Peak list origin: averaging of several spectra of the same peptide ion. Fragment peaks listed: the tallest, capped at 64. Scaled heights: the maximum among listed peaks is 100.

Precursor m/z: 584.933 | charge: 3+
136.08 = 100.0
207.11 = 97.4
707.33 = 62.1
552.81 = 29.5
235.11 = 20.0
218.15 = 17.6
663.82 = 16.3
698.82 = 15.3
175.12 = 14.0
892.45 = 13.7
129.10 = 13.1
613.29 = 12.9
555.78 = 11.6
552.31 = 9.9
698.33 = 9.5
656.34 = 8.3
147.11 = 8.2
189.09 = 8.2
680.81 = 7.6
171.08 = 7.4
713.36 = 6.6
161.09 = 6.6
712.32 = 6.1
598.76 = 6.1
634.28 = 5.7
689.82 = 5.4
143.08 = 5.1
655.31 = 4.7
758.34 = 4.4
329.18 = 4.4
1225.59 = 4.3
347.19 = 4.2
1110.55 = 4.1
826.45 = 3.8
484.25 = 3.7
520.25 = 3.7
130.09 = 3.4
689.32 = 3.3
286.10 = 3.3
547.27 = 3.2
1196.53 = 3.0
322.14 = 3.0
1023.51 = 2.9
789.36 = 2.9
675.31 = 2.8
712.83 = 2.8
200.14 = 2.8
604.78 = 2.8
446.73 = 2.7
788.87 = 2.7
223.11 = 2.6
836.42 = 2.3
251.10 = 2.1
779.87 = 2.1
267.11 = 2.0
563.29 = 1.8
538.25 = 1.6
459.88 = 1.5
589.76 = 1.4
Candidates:
* AYSTDSNM(+57.02)LGATHEAK 95%
Modified residues: carbamidomethylation on M8; From protein: Argininosuccinate synthase (argG, P0A6E4); Taxon: Escherichia coli
Ion assignments: 147.11 -> y1, 218.15 -> y2, 347.19 -> y3, 484.25 -> y4, 656.34 -> y6, 713.36 -> y7, 826.45 -> y8, 235.11 -> b2, 322.14 -> b3, 129.10 -> y1-H2O, 130.09 -> y1-NH3, 200.14 -> y2-H2O, 329.18 -> y3-H2O, 207.11 -> a2, 161.09 -> internal ST-CO, 171.08 -> internal ST-H2O, 189.09 -> internal ST, 223.11 -> internal YS-CO, 251.10 -> internal YS, 267.11 -> internal HE, 136.08 -> immonium Y

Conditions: The origin of the sample is Escherichia coli. Spectra were acquired by HCD fragmentation.